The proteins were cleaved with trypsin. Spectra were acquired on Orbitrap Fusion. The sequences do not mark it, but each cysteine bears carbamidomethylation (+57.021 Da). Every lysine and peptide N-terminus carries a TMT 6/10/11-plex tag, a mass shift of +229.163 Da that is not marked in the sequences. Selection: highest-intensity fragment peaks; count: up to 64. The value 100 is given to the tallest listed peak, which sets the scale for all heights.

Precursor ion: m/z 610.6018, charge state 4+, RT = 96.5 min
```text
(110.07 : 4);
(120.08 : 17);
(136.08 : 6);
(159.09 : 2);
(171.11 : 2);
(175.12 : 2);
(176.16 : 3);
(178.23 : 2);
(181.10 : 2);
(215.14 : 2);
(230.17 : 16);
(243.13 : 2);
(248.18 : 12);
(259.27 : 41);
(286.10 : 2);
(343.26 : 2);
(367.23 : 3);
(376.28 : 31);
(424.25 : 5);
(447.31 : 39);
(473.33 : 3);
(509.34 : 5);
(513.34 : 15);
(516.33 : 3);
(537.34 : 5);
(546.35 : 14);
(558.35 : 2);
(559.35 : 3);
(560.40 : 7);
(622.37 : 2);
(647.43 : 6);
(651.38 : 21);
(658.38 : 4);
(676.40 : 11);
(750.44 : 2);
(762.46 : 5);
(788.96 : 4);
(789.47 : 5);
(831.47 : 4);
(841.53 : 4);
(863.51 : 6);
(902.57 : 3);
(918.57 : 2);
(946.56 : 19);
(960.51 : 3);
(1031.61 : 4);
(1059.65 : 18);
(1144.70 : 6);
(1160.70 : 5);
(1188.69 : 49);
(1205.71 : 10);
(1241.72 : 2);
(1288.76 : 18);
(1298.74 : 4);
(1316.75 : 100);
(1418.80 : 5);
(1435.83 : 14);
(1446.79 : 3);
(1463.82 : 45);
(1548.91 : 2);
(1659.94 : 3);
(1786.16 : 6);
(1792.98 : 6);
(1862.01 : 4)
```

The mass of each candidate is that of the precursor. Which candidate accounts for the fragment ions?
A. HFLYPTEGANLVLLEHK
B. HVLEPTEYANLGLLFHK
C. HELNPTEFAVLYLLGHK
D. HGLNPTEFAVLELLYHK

Option D. Number of matched b and y ions: 3 for A, 3 for B, 3 for C and 10 for D.

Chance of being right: 99%
Peak assignments: 376.28 y1 | 651.38 b4 | 120.08 F immonium | 230.17 intact tag | 513.34 y2 | 676.40 y3 | 136.08 Y immonium | 1144.70 y7 | 509.34 a3 | 537.34 b3 | 424.25 b2 | 831.47 b6-18 | 110.07 H immonium | 1031.61 y6 | 902.57 y5 | 960.51 b7-18 | 367.23 b1
Likely co-fragmented peptide: TKEEIEQFLTDSLAK (4+), giving 447.31 y2 | 560.40 y3 | 647.43 y4 | 762.46 y5 | 863.51 y6 | 946.56 b4 | 1059.65 b5 | 1188.69 b6 | 1316.75 b7 | 1463.82 b8 | 1792.98 b11